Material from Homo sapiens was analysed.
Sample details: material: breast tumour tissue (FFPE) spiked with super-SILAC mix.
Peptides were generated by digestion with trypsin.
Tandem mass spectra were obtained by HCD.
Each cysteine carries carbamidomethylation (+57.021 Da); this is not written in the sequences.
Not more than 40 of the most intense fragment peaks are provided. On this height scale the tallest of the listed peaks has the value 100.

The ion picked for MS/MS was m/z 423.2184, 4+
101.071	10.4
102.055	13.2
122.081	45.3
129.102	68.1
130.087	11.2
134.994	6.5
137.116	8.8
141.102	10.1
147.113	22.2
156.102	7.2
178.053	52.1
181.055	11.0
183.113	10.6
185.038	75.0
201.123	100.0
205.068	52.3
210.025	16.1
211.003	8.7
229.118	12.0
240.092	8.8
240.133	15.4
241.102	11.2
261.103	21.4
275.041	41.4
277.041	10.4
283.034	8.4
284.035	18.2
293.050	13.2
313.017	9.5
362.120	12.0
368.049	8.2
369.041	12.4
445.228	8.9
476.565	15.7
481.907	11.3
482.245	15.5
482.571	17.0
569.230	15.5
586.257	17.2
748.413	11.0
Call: DLQGRDEQSEEKKK
Conf.: 0.90
Other possibilities: none in contention
PTMs: none | Matched intensity: 30% | Backbone bonds with an ion: 4 of 13 | Protein: Myosin-9 (MYH9, P35579) | Protein's organism: Homo sapiens | Measured neutral mass: 1688.844 Da | Order not shown by the fragments: D1-L2, G4-Q8, S9-K13
Ion assignments:
imm Q	101.071
imm E	102.055
y1-H2O	129.102
y1-NH3	130.087
y1	147.113
a2	201.123
b2	229.118
y11+++	445.228
y6	748.413